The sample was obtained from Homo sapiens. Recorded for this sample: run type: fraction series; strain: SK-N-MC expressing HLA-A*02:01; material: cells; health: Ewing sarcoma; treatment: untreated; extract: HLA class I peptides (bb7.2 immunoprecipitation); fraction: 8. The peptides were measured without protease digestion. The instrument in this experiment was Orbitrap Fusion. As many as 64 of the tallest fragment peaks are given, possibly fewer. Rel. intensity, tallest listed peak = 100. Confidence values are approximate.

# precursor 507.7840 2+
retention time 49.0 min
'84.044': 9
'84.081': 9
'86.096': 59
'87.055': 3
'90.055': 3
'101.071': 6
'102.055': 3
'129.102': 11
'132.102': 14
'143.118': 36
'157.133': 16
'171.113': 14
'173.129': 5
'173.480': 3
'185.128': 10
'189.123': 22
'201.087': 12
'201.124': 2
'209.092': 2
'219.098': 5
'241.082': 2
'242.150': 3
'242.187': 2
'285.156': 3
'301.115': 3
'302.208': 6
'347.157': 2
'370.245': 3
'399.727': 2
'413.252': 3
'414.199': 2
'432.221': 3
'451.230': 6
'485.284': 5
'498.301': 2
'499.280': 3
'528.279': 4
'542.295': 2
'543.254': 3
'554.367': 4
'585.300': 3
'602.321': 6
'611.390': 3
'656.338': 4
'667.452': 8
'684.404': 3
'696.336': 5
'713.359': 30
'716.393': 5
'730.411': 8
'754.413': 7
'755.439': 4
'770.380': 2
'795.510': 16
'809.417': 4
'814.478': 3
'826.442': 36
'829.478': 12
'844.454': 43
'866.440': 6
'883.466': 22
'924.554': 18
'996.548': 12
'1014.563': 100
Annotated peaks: 132.102 is y1, 189.123 is y2, 302.208 is y3, 602.321 is y6, 730.411 is y7, 844.454 is y8, 171.113 is b2, 285.156 is b3, 413.252 is b4, 528.279 is b5, 585.300 is b6, 713.359 is b7, 826.442 is b8, 883.466 is b9, 696.336 is b7-NH3, 809.417 is b8-NH3, 866.440 is b9-NH3, 143.118 is a2, 1014.563 is prec, 242.150 is internal QL, 301.115 is internal DGQ, 414.199 is internal DGQL, 84.044 is immonium Q-NH3, 84.081 is immonium K-NH3, 86.096 is immonium L/I, 87.055 is immonium N, 101.071 is immonium Q
Possible identities:
#1 GLNKDGQLGL: high
Precursor mass error: +2.8 ppm
Matched intensity: 69%
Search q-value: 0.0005
Protein match: Secretion-regulating guanine nucleotide exchange factor (SERGEF, Q9UGK8)
Location: 74-83
Organism: Homo sapiens
Precursor neutral mass: 1013.553 Da
Probable second peptide in the scan: ALLKQIQEA (2+), giving 90.055 is y1, 185.128 is b2, 219.098 is y2, 347.157 is y3, 554.367 is b5, 667.452 is b6, 716.393 is y6, 795.510 is b7, 829.478 is y7, 924.554 is b8